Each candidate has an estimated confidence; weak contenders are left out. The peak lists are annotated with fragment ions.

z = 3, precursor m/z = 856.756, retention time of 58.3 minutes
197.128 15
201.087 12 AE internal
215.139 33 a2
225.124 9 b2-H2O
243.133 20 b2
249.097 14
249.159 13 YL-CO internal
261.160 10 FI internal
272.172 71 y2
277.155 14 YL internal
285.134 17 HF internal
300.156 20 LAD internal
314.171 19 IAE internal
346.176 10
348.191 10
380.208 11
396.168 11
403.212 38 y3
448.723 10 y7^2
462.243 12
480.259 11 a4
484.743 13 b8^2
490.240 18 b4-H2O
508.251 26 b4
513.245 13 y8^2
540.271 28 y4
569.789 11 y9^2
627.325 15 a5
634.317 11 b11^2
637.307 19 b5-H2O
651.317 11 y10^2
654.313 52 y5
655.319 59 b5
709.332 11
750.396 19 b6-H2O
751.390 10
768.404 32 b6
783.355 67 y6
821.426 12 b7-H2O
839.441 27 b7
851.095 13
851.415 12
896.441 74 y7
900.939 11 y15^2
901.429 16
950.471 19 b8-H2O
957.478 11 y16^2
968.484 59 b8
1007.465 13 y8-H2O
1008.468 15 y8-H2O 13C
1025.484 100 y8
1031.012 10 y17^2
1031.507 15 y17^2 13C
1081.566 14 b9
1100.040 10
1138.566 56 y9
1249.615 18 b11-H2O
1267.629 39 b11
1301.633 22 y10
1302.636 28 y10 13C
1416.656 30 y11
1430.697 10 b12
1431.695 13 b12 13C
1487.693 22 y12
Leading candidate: EIQHFIAELADYLELENHMPR 99%
Modified residues: none
Theoretical neutral mass: 2567.2479 Da
Backbone bonds with an ion: 17 of 20

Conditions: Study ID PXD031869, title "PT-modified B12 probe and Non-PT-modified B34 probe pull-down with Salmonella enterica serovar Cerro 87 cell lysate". Sample source (organism): Salmonella enterica subsp. enterica serovar Cerro. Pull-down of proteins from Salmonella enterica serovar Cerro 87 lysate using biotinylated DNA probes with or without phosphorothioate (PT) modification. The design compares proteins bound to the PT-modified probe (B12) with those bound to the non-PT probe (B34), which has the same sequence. Conditions of this sample: strain: Cerro 87; material: cell lysate pull-down; medium: LB; treatment: PT-modified DNA probe B12 pull-down. Proteins were proteolysed with trypsin. The data come from Q Exactive.